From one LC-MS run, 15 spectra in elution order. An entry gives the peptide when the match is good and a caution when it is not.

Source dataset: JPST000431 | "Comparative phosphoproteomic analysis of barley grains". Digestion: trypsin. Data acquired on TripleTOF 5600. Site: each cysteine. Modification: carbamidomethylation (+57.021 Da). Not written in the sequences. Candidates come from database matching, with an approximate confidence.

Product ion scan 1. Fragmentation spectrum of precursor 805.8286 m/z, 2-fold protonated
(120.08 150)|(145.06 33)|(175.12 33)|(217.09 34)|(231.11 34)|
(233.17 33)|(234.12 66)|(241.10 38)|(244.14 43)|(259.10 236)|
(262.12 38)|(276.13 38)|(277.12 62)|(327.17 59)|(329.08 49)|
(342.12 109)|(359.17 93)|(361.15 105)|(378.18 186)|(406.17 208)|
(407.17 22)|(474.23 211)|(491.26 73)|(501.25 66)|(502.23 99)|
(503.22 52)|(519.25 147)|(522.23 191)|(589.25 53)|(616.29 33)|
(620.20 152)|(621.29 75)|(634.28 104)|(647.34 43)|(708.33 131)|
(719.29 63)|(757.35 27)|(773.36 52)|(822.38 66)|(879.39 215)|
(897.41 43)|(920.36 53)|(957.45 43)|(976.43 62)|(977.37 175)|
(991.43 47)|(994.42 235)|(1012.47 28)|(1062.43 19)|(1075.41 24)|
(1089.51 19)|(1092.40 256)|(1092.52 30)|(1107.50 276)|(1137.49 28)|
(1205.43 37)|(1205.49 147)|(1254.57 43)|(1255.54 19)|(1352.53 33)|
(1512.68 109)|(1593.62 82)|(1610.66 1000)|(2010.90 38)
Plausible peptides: {"SGNFLDGNSVYDS[+79.9663]R": 0.99}
Ions assigned:
| m/z | ion |
|---|---|
| 175.12 | y1 |
| 342.12 | y2 |
| 620.20 | y4 |
| 920.36 | y7 |
| 977.37 | y8 |
| 1092.40 | y9 |
| 1205.49 | y10 |
| 1352.53 | y11 |
| 259.10 | b3 |
| 406.17 | b4 |
| 519.25 | b5 |
| 634.28 | b6 |
| 991.43 | b10 |
| 244.14 | y2-H3PO4 |
| 359.17 | y3-H3PO4 |
| 522.23 | y4-H3PO4 |
| 621.29 | y5-H3PO4 |
| 708.33 | y6-H3PO4 |
| 822.38 | y7-H3PO4 |
| 879.39 | y8-H3PO4 |
| 994.42 | y9-H3PO4 |
| 1107.50 | y10-H3PO4 |
| 1254.57 | y11-H3PO4 |
| 501.25 | b5-H2O |
| 502.23 | b5-NH3 |
| 1137.49 | b11-NH3 |
| 231.11 | a3 |
| 378.18 | a4 |
| 491.26 | a5 |
| 120.08 | immonium F |

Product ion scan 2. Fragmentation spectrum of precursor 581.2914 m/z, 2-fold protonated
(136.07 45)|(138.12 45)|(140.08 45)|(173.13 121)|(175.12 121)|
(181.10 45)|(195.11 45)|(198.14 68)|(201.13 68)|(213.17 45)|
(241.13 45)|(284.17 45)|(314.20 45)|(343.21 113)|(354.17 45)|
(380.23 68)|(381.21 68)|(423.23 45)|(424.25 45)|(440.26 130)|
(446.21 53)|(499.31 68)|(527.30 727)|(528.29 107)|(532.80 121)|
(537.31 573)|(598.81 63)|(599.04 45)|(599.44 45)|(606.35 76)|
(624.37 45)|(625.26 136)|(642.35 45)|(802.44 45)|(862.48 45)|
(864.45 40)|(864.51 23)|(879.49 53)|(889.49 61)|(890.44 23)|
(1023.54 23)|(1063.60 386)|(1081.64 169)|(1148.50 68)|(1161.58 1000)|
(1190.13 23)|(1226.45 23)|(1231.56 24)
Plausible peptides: {"SITRS[+79.9663]PPPAR": 0.95}
Ions assigned:
| m/z | ion |
|---|---|
| 175.12 | y1 |
| 343.21 | y3 |
| 440.26 | y4 |
| 537.31 | y5 |
| 201.13 | b2 |
| 625.26 | b5 |
| 423.23 | y4-NH3 |
| 527.30 | b5-H3PO4 |
| 889.49 | b9-H3PO4 |
| 173.13 | a2 |
| 1161.58 | p |

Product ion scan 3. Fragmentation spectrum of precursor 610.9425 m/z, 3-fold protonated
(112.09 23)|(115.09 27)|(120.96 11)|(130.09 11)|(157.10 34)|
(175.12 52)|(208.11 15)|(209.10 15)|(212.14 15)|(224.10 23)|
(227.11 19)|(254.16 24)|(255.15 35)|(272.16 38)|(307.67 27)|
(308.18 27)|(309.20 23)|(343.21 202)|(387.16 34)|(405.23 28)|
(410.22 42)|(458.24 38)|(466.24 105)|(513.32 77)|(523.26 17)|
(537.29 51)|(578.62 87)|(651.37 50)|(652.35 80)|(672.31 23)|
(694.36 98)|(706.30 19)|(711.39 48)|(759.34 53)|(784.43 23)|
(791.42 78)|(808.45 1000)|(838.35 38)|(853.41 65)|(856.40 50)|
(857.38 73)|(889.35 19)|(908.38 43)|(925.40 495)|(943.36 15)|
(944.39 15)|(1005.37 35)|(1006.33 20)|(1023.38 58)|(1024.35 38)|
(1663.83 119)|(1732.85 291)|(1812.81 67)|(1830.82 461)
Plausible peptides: {"S[+79.9663]PSREPSSDPPRDAPR": 0.85, "SPS[+79.9663]REPSSDPPRDAPR": 0.10}
The doubt is over which residue is modified.
Ions assigned (top candidate):
| m/z | ion |
|---|---|
| 175.12 | y1 |
| 343.21 | y3 |
| 458.24 | y4 |
| 307.67 | y5++ |
| 711.39 | y6 |
| 808.45 | y7 |
| 1663.83 | y15 |
| 1023.38 | b9 |
| 255.15 | y2-NH3 |
| 694.36 | y6-NH3 |
| 791.42 | y7-NH3 |
| 410.22 | b4-H3PO4 |
| 925.40 | b9-H3PO4 |
| 1005.37 | b9-H2O |
| 1006.33 | b9-NH3 |
| 1830.82 | p |
| 466.24 | internal DPPR |

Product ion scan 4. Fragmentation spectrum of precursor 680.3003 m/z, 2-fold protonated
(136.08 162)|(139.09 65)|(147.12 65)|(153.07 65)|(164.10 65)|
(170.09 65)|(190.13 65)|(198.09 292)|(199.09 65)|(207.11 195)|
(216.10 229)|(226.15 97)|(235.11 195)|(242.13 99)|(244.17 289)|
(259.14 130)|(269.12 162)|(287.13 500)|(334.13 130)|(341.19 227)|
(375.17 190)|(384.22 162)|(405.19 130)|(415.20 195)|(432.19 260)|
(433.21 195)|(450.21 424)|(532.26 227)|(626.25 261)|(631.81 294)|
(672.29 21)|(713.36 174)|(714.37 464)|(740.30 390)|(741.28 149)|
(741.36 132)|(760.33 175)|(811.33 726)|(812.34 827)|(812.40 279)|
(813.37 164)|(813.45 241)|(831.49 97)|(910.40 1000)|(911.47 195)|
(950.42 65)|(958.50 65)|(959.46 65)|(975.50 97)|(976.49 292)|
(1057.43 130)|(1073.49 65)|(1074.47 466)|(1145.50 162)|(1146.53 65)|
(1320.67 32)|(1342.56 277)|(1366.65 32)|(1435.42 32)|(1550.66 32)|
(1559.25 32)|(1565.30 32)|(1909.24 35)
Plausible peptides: {"GSAAYVANGSAS[+79.9663]PK": 0.95}
Ions assigned:
| m/z | ion |
|---|---|
| 147.12 | y1 |
| 244.17 | y2 |
| 626.25 | y6 |
| 740.30 | y7 |
| 811.33 | y8 |
| 910.40 | y9 |
| 287.13 | b4 |
| 384.22 | y4-H3PO4 |
| 713.36 | y8-H3PO4 |
| 975.50 | y10-H3PO4 |
| 198.09 | b3-H2O |
| 269.12 | b4-H2O |
| 432.19 | b5-H2O |

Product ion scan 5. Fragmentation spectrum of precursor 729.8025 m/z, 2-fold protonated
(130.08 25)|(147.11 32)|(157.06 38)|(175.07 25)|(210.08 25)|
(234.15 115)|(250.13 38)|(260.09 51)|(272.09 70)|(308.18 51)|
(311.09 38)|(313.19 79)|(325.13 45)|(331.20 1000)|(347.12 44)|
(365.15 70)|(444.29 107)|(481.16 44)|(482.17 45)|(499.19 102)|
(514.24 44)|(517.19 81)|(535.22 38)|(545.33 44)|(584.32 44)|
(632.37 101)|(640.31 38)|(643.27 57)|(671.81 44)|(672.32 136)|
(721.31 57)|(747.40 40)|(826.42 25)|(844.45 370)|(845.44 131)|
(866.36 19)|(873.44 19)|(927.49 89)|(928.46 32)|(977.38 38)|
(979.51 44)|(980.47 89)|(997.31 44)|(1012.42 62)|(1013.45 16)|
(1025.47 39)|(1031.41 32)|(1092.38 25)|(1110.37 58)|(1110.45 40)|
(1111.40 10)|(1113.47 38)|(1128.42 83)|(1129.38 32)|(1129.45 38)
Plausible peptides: {"SSDGST[+79.9663]PDSTLPSK": 0.85, "SSDGS[+79.9663]TPDSTLPSK": 0.10}
The doubt is over which residue is modified.
Ions assigned (top candidate):
| m/z | ion |
|---|---|
| 147.11 | y1 |
| 234.15 | y2 |
| 331.20 | y3 |
| 444.29 | y4 |
| 545.33 | y5 |
| 632.37 | y6 |
| 747.40 | y7 |
| 844.45 | y8 |
| 1025.47 | y9 |
| 347.12 | b4 |
| 1128.42 | b11 |
| 130.08 | y1-NH3 |
| 313.19 | y3-H2O |
| 826.42 | y8-H2O |
| 927.49 | y9-H3PO4 |
| 157.06 | b2-H2O |
| 272.09 | b3-H2O |
| 517.19 | b6-H3PO4 |
| 997.31 | b10-H2O |
| 721.31 | p-NH3++ |

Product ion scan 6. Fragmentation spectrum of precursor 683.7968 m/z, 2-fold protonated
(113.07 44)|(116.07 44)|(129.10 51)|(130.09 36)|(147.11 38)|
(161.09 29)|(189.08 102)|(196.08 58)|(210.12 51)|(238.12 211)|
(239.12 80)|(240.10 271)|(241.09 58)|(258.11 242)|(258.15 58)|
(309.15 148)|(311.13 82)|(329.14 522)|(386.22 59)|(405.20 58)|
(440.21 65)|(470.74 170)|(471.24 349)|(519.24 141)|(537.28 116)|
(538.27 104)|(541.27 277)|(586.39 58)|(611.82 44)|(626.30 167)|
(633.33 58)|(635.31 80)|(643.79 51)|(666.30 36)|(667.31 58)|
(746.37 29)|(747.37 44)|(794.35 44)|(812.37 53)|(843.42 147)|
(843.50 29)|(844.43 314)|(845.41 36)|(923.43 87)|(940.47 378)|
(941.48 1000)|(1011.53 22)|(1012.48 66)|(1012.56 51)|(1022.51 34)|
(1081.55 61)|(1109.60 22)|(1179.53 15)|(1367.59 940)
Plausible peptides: {"TSS[+79.9663]APPNLDEQK": 0.80, "TS[+79.9663]SAPPNLDEQK": 0.10, "T[+79.9663]SSAPPNLDEQK": 0.05}
The doubt is over which residue is modified.
Ions assigned (top candidate):
| m/z | ion |
|---|---|
| 147.11 | y1 |
| 519.24 | y4 |
| 746.37 | y6 |
| 843.42 | y7 |
| 940.47 | y8 |
| 470.74 | y8++ |
| 1011.53 | y9 |
| 189.08 | b2 |
| 129.10 | y1-H2O |
| 130.09 | y1-NH3 |
| 258.15 | y2-NH3 |
| 923.43 | y8-NH3 |
| 258.11 | b3-H3PO4 |
| 329.14 | b4-H3PO4 |

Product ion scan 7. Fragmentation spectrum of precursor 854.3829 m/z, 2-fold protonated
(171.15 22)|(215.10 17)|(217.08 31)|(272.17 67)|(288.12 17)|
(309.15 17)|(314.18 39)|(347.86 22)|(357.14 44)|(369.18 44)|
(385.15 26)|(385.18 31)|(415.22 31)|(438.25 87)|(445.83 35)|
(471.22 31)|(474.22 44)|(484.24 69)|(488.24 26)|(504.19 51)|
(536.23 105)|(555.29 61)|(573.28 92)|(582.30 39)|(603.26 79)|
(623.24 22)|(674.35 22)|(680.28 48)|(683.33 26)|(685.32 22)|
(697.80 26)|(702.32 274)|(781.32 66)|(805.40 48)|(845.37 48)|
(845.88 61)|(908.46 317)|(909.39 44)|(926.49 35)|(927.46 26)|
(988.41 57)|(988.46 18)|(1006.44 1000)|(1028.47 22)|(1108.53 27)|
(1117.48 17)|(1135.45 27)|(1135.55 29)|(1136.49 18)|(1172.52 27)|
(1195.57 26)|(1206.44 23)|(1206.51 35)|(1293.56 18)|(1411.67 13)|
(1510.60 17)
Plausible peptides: {"VVDTSAEPGATGSPS[+79.9663]PR": 0.95}
Ions assigned:
| m/z | ion |
|---|---|
| 272.17 | y2 |
| 536.23 | y4 |
| 623.24 | y5 |
| 680.28 | y6 |
| 781.32 | y7 |
| 909.39 | y9 |
| 1006.44 | y10 |
| 1135.45 | y11 |
| 1206.51 | y12 |
| 1293.56 | y13 |
| 697.80 | y14++ |
| 415.22 | b4 |
| 573.28 | b6 |
| 702.32 | b7 |
| 1028.47 | b11 |
| 1172.52 | b13 |
| 438.25 | y4-H3PO4 |
| 582.30 | y6-H3PO4 |
| 683.33 | y7-H3PO4 |
| 908.46 | y10-H3PO4 |
| 988.41 | y10-H2O |
| 1117.48 | y11-H2O |
| 1108.53 | y12-H3PO4 |
| 1195.57 | y13-H3PO4 |
| 1411.67 | y15-H3PO4 |
| 484.24 | b5-H2O |
| 171.15 | a2 |
| 805.40 | p-H3PO4++ |
| 845.37 | p-H2O++ |
| 845.88 | p-NH3++ |
| 215.10 | internal VD |
| 217.08 | internal DT |
| 288.12 | internal SAE |

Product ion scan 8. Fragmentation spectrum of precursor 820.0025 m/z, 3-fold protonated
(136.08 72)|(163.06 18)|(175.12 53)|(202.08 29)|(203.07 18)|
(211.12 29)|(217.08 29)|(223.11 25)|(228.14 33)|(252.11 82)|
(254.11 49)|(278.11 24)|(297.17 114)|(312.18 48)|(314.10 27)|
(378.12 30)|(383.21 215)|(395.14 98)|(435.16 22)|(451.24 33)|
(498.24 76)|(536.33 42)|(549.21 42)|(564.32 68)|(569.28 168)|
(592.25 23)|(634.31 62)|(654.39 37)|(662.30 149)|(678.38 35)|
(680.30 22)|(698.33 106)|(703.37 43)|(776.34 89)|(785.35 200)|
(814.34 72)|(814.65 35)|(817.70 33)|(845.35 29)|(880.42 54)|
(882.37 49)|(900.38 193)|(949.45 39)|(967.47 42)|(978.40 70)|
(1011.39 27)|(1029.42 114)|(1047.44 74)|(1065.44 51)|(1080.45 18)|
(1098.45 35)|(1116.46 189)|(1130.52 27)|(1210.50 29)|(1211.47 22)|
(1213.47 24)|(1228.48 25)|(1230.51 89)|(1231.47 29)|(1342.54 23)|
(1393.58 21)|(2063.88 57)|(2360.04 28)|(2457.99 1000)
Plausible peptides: {"ARS[+79.9663]PGINSDSYNSEDSEADAHR": 0.99}
Ions assigned:
| m/z | ion |
|---|---|
| 175.12 | y1 |
| 312.18 | y2 |
| 383.21 | y3 |
| 498.24 | y4 |
| 569.28 | y5 |
| 698.33 | y6 |
| 785.35 | y7 |
| 900.38 | y8 |
| 1029.42 | y9 |
| 1116.46 | y10 |
| 1230.51 | y11 |
| 1393.58 | y12 |
| 2063.88 | y19 |
| 228.14 | b2 |
| 395.14 | b3 |
| 549.21 | b5 |
| 662.30 | b6 |
| 776.34 | b7 |
| 978.40 | b9 |
| 1065.44 | b10 |
| 1228.48 | b11 |
| 1342.54 | b12 |
| 680.30 | y6-H2O |
| 882.37 | y8-H2O |
| 1011.39 | y9-H2O |
| 1098.45 | y10-H2O |
| 1213.47 | y11-NH3 |
| 211.12 | b2-NH3 |
| 297.17 | b3-H3PO4 |
| 378.12 | b3-NH3 |
| 451.24 | b5-H3PO4 |
| 564.32 | b6-H3PO4 |
| 678.38 | b7-H3PO4 |
| 845.35 | b8-H2O |
| 880.42 | b9-H3PO4 |
| 967.47 | b10-H3PO4 |
| 1047.44 | b10-H2O |
| 1130.52 | b11-H3PO4 |
| 1210.50 | b11-H2O |
| 1211.47 | b11-NH3 |
| 634.31 | a6 |
| 2457.99 | p |
| 203.07 | internal SD |
| 278.11 | internal YN |
| 435.16 | internal S[+79.9663]PGI |
| 136.08 | immonium Y |

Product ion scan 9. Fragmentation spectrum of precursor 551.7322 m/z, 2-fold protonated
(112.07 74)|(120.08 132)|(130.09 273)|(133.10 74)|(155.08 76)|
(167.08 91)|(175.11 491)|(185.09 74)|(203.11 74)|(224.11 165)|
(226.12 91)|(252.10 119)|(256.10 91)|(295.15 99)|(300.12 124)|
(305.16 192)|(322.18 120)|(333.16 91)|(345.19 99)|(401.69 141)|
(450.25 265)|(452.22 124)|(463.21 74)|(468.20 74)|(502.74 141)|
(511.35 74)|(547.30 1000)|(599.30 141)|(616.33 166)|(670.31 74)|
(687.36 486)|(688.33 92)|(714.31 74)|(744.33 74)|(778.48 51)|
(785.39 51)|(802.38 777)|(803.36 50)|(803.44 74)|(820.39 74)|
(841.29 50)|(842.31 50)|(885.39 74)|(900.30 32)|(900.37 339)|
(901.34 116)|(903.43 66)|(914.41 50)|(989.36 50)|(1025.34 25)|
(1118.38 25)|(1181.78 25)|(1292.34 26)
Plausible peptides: {"TTDAS[+79.9663]PGAFR": 0.99}
Ions assigned:
| m/z | ion |
|---|---|
| 322.18 | y2 |
| 450.25 | y4 |
| 547.30 | y5 |
| 714.31 | y6 |
| 900.37 | y8 |
| 305.16 | y2-NH3 |
| 616.33 | y6-H3PO4 |
| 687.36 | y7-H3PO4 |
| 802.38 | y8-H3PO4 |
| 401.69 | y8-H3PO4++ |
| 903.43 | y9-H3PO4 |
| 452.22 | y9-H3PO4++ |
| 185.09 | b2-H2O |
| 300.12 | b3-H2O |
| 175.11 | a2 |
| 502.74 | p-H3PO4++ |
| 155.08 | internal PG |
| 226.12 | internal PGA |
| 120.08 | immonium F |

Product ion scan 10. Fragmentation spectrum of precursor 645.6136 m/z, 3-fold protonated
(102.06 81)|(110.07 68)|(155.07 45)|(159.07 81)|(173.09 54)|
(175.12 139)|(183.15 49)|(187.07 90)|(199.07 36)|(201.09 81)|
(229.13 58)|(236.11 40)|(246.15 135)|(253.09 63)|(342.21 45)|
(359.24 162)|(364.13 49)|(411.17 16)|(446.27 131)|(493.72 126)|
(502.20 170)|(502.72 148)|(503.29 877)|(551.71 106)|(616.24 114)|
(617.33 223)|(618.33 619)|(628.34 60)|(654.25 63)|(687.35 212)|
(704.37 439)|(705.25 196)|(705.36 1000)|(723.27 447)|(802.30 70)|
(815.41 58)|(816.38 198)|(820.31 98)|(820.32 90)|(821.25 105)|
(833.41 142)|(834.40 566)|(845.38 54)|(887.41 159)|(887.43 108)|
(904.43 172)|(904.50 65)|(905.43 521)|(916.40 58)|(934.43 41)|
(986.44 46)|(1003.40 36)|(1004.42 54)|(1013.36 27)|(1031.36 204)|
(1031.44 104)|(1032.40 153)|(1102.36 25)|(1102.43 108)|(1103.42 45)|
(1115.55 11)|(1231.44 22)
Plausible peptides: {"DAQDHSS[+79.9663]PLAESNGSLAR": 0.95}
Ions assigned:
| m/z | ion |
|---|---|
| 175.12 | y1 |
| 246.15 | y2 |
| 359.24 | y3 |
| 446.27 | y4 |
| 503.29 | y5 |
| 617.33 | y6 |
| 704.37 | y7 |
| 833.41 | y8 |
| 904.43 | y9 |
| 187.07 | b2 |
| 654.25 | b6 |
| 821.25 | b7 |
| 1102.43 | b10 |
| 551.71 | b10++ |
| 1231.44 | b11 |
| 616.24 | b11++ |
| 229.13 | y2-NH3 |
| 342.21 | y3-NH3 |
| 687.35 | y7-NH3 |
| 815.41 | y8-H2O |
| 816.38 | y8-NH3 |
| 887.43 | y9-NH3 |
| 723.27 | b7-H3PO4 |
| 820.32 | b8-H3PO4 |
| 1013.36 | b9-H2O |
| 502.72 | b10-H3PO4++ |
| 159.07 | a2 |
| 173.09 | internal AE-CO |
| 201.09 | internal AE |
| 110.07 | immonium H |

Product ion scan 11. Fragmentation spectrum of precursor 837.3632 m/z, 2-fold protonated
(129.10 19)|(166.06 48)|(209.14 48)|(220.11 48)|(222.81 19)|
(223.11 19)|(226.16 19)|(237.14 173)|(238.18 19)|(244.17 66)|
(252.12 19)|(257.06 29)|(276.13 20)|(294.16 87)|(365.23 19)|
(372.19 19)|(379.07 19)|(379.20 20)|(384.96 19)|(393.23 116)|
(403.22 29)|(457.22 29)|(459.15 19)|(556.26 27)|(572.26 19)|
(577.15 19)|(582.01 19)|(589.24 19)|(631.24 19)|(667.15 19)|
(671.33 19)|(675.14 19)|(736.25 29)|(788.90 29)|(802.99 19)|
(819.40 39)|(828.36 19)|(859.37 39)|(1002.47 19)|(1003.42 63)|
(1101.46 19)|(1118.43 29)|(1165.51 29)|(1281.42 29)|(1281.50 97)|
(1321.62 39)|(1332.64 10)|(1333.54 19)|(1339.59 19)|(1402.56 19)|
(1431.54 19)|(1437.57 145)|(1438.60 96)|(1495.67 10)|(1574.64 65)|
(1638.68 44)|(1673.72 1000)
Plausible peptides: {"VHGVYDGSSPY[+79.9663]STPK": 0.40, "VHGVYDGSS[+79.9663]PYSTPK": 0.25, "VHGVYDGSSPYST[+79.9663]PK": 0.25, "VHGVYDGSSPYS[+79.9663]TPK": 0.10}
The doubt is over which residue is modified.
Ions assigned (top candidate):
| m/z | ion |
|---|---|
| 244.17 | y2 |
| 859.37 | y7 |
| 1003.42 | y9 |
| 1118.43 | y10 |
| 1281.50 | y11 |
| 1437.57 | y13 |
| 1574.64 | y14 |
| 237.14 | b2 |
| 294.16 | b3 |
| 393.23 | b4 |
| 129.10 | y1-H2O |
| 226.16 | y2-H2O |
| 209.14 | a2 |
| 828.36 | p-H2O++ |

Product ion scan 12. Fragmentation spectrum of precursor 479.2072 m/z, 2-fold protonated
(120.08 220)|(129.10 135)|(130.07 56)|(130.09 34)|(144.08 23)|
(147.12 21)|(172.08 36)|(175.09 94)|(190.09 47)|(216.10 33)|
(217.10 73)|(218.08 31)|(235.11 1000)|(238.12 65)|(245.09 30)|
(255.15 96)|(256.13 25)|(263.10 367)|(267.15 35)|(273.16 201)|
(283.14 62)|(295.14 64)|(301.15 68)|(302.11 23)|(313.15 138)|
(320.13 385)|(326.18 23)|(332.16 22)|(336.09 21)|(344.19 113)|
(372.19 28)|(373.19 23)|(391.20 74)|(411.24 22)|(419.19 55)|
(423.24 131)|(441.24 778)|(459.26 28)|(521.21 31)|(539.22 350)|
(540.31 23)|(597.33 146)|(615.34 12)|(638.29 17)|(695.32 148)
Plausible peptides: {"DFGVPAS[+79.9663]GK": 0.99}
Ions assigned:
| m/z | ion |
|---|---|
| 147.12 | y1 |
| 539.22 | y5 |
| 638.29 | y6 |
| 695.32 | y7 |
| 263.10 | b2 |
| 320.13 | b3 |
| 419.19 | b4 |
| 129.10 | y1-H2O |
| 130.09 | y1-NH3 |
| 273.16 | y3-H3PO4 |
| 344.19 | y4-H3PO4 |
| 441.24 | y5-H3PO4 |
| 521.21 | y5-H2O |
| 540.31 | y6-H3PO4 |
| 597.33 | y7-H3PO4 |
| 245.09 | b2-H2O |
| 302.11 | b3-H2O |
| 235.11 | a2 |
| 391.20 | a4 |
| 120.08 | immonium F |

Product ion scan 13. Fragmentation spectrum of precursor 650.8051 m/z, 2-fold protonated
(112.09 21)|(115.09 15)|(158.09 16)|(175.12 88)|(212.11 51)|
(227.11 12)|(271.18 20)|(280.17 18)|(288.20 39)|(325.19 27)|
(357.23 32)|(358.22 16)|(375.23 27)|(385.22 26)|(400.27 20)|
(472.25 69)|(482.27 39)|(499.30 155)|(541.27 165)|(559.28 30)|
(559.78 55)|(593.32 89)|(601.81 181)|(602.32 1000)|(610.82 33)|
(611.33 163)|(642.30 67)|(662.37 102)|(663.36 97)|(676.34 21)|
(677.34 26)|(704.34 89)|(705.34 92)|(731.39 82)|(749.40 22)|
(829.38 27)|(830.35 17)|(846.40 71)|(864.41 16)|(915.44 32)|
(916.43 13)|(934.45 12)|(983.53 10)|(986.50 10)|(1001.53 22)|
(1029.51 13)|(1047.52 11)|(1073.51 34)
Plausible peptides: {"ISRDS[+79.9663]YPNLR": 0.99}
Ions assigned:
| m/z | ion |
|---|---|
| 175.12 | y1 |
| 288.20 | y2 |
| 499.30 | y4 |
| 662.37 | y5 |
| 357.23 | b3 |
| 472.25 | b4 |
| 158.09 | y1-NH3 |
| 271.18 | y2-NH3 |
| 385.22 | y3-NH3 |
| 482.27 | y4-NH3 |
| 731.39 | y6-H3PO4 |
| 846.40 | y7-H3PO4 |
| 541.27 | b5-H3PO4 |
| 704.34 | b6-H3PO4 |
| 915.44 | b8-H3PO4 |
| 601.81 | p-H3PO4++ |
| 642.30 | p-NH3++ |
| 112.09 | immonium R-NH3 |

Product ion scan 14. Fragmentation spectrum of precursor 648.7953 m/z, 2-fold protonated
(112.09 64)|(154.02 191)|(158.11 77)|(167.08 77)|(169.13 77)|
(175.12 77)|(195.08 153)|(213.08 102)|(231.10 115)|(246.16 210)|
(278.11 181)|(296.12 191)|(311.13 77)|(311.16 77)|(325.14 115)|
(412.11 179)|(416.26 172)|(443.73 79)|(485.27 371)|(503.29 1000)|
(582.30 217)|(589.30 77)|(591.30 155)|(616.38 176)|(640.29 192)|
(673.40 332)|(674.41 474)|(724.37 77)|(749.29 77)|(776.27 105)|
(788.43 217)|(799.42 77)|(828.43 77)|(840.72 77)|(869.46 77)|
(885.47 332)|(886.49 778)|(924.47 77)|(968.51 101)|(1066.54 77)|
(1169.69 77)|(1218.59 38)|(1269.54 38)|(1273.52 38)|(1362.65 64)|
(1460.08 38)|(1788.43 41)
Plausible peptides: {"ETT[+79.9663]PDGISAVAR": 0.98}
Ions assigned:
| m/z | ion |
|---|---|
| 175.12 | y1 |
| 416.26 | y4 |
| 503.29 | y5 |
| 616.38 | y6 |
| 673.40 | y7 |
| 788.43 | y8 |
| 885.47 | y9 |
| 231.10 | b2 |
| 412.11 | b3 |
| 968.51 | y10-H3PO4 |
| 213.08 | b2-H2O |
| 776.27 | b7-H2O |
| 640.29 | p-NH3++ |
| 112.09 | immonium R-NH3 |

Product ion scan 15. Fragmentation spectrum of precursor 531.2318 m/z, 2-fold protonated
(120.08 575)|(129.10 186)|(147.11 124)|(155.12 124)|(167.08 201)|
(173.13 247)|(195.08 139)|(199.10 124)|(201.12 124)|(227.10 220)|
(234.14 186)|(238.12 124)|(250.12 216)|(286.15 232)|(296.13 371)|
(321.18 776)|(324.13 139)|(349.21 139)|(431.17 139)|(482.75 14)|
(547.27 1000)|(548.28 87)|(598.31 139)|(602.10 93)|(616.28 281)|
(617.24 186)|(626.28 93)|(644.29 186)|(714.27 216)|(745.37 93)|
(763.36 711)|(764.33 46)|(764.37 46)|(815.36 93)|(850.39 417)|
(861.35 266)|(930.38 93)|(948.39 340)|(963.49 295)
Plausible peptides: {"LSFS[+79.9663]PESSK": 0.99}
Ions assigned:
| m/z | ion |
|---|---|
| 147.11 | y1 |
| 234.14 | y2 |
| 321.18 | y3 |
| 547.27 | y5 |
| 714.27 | y6 |
| 861.35 | y7 |
| 431.17 | y7++ |
| 948.39 | y8 |
| 201.12 | b2 |
| 616.28 | y6-H3PO4 |
| 763.36 | y7-H3PO4 |
| 850.39 | y8-H3PO4 |
| 173.13 | a2 |
| 227.10 | internal PE |
| 120.08 | immonium F |